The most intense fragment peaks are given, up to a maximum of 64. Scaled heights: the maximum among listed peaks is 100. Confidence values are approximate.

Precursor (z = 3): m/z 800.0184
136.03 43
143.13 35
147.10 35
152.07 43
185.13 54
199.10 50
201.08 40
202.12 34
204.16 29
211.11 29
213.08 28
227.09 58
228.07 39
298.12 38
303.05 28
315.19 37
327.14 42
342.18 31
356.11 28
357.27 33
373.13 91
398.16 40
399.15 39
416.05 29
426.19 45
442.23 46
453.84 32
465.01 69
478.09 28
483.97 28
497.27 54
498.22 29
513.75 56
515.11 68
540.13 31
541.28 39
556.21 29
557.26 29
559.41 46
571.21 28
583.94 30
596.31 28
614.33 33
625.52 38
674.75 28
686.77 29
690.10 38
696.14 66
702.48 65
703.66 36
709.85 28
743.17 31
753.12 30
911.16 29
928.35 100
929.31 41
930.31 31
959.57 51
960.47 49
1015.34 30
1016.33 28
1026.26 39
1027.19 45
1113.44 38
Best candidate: AAGDTVVIENSDISPEMES[Phospho]PEK, probability 99%
Modifications: phosphorylation on S19
Bonds covered: 10 of 21
Peaks accounted for:
* 143.13 = b2
* 147.10 = y1
* 315.19 = b4
* 356.11 = y3-NH3
* 373.13 = y3
* 416.05 = b5
* 442.23 = y4-H3PO4
* 515.11 = b6
* 540.13 = y4
* 557.26 = y9²⁺
* 571.21 = y5-H3PO4
* 596.31 = b7-H2O
* 614.33 = b7
* 686.77 = b14²⁺
* 911.16 = y7-H2O
* 928.35 = y8-H3PO4
* 1015.34 = y9-H3PO4
* 1026.26 = y8
* 1113.44 = y9

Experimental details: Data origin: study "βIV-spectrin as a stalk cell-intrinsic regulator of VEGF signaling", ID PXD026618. The sample is from Mus musculus. The sample: material: endothelial cells; extract: phosphopeptide enrichment, TiO2. Measurements were performed with Orbitrap Fusion Lumos as the instrument. Fragments were measured at unit resolution, so match them within 0.5 m/z.